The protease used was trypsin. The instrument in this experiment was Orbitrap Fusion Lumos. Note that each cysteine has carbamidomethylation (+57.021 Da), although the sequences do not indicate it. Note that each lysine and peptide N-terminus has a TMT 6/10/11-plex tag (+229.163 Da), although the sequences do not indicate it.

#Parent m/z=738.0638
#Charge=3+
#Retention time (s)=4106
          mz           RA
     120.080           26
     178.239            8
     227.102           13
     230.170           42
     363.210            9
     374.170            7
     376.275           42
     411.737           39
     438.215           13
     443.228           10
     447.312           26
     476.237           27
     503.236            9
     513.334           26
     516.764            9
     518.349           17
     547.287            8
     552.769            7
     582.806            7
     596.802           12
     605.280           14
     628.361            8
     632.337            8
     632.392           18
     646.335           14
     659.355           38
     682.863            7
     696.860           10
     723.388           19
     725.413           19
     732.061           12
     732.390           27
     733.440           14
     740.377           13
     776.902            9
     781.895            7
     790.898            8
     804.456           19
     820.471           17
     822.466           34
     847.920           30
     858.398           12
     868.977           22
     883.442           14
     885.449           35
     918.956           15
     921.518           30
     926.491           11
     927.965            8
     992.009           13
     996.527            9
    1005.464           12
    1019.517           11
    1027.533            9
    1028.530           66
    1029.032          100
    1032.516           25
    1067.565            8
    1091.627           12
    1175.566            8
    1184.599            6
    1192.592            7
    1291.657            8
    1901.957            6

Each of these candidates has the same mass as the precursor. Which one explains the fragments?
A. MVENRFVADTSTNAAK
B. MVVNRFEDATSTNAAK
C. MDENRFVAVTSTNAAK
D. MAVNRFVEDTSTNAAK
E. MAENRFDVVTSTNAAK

The answer is C, MDENRFVAVTSTNAAK. Totals of matched b and y ions: 16 for A, 16 for B, 24 for C, 16 for D and 18 for E.

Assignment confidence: 99%
Assignments:
  376.275 y(1)
  447.312 y(2)
  518.349 y(3)
  632.392 y(4)
  733.440 y(5)
  820.471 y(6)
  921.518 y(7)
  1091.627 y(9)
  804.456 y(13)²⁺
  868.977 y(14)²⁺
  926.491 y(15)²⁺
  476.237 b(2)
  605.280 b(3)
  438.215 b(5)²⁺
  1192.592 b(8)
  596.802 b(8)²⁺
  1291.657 b(9)
  646.335 b(9)²⁺
  696.860 b(10)²⁺
  740.377 b(11)²⁺
  790.898 b(12)²⁺
  847.920 b(13)²⁺
  883.442 b(14)²⁺
  918.956 b(15)²⁺
  858.398 b(5)-NH3
  1005.464 b(6)-NH3
  503.236 b(6)-NH3²⁺
  552.769 b(7)-NH3²⁺
  1175.566 b(8)-NH3
  781.895 b(12)-H2O²⁺
  732.061 p-H2O³⁺
  732.390 p-NH3³⁺
  120.080 imm(F)
  230.170 cleaved tag